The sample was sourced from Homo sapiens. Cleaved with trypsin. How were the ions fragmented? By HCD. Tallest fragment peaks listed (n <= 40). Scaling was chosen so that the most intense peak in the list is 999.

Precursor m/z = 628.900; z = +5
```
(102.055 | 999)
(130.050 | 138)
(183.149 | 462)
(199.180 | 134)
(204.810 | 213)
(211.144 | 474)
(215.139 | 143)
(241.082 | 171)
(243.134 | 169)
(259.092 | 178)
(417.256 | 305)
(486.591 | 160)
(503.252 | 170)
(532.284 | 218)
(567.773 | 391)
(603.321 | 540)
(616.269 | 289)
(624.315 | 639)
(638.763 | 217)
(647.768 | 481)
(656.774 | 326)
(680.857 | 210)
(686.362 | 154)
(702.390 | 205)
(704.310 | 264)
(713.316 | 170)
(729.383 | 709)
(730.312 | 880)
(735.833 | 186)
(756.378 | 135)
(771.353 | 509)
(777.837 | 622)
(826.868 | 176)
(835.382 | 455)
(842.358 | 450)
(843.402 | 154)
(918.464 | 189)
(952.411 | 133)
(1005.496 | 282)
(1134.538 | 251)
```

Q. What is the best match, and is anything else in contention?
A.
1) EDEIRGHDEGSSLEEPLIESSEVADNRK	0.98

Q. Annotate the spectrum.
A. 102.06 [a1] | 183.15 [PL-CO internal] | 211.14 [PL internal] | 215.14 [EI-CO internal] | 241.08 [EE-H2O internal] | 243.13 [EI internal] | 259.09 [EE internal] | 417.26 [y3] | 486.59 [y13(3+)] | 503.25 [y9(2+)] | 532.28 [y4] | 567.77 [y10(2+)] | 603.32 [y5] | 624.32 [y11(2+)] | 647.77 [b12-H2O(2+)] | 656.77 [b12(2+)] | 680.86 [y12(2+)] | 702.39 [y6] | 704.31 [b13-H2O(2+)] | 713.32 [b13(2+)] | 729.38 [y13(2+)] | 777.84 [b14(2+)] | 842.36 [b15(2+)] | 918.46 [y8] | 952.41 [b8] | 1005.50 [y9] | 1134.54 [y10]

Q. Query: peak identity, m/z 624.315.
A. The peak at m/z 624.315 is y11(2+): the last 11 residues (IESSEVADNRK), charge 2+.